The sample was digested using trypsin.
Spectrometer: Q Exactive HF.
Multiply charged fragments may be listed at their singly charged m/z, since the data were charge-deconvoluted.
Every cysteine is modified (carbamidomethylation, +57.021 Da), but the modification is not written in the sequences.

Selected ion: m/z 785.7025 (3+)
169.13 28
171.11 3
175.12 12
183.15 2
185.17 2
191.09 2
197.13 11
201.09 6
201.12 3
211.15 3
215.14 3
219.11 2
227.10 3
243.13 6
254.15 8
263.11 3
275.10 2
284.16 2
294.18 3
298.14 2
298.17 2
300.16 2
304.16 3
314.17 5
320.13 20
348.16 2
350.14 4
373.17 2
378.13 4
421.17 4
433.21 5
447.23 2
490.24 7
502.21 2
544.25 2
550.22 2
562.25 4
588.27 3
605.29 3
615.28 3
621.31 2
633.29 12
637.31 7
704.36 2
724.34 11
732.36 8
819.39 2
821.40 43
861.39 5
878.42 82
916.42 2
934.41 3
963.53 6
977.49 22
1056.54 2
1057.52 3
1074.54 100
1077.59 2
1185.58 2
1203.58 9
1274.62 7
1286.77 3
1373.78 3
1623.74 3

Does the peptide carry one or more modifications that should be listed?
None to report.

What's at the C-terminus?
R = arginine.

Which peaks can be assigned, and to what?
169.13 -> int PV-CO; 171.11 -> int AV; 175.12 -> y1; 197.13 -> int PV; 201.09 -> int EA; 215.14 -> int LE-CO; 219.11 -> int FA; 227.10 -> int EP; 243.13 -> int LE; 254.15 -> int PVG; 263.11 -> int DF; 298.14 -> int AEP; 300.16 -> int EAV; 304.16 -> y2; 314.17 -> int LEA; 320.13 -> b3; 348.16 -> int FAE; 350.14 -> int SDF; 373.17 -> int AVSD; 421.17 -> int SDFA; 433.21 -> b4; 447.23 -> int GFLE; 490.24 -> y3; 562.25 -> b5; 605.29 -> a6; 615.28 -> b6-H2O; 633.29 -> b6; 637.31 -> y4; 704.36 -> a7; 724.34 -> y5; 732.36 -> b7; 819.39 -> b8; 821.40 -> y6; 861.39 -> y7-NH3; 878.42 -> y7; 934.41 -> b9; 977.49 -> y8; 1056.54 -> y9-H2O; 1057.52 -> y9-NH3; 1074.54 -> y9; 1185.58 -> y10-H2O; 1203.58 -> y10; 1274.62 -> y11; 1623.74 -> y14

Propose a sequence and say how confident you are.
1. DGFLEAVSDFAEPVGPSFWER (prob. 99%)

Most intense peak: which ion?
m/z 1074.54: y9, the last 9 residues (PVGPSFWER), charge 1+.

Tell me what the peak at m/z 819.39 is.
mz=819.39; ion=b8; description=the first 8 residues (DGFLEAVS), charge 1+

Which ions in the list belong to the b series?
b3, b4, b5, b6, b7, b8 and b9.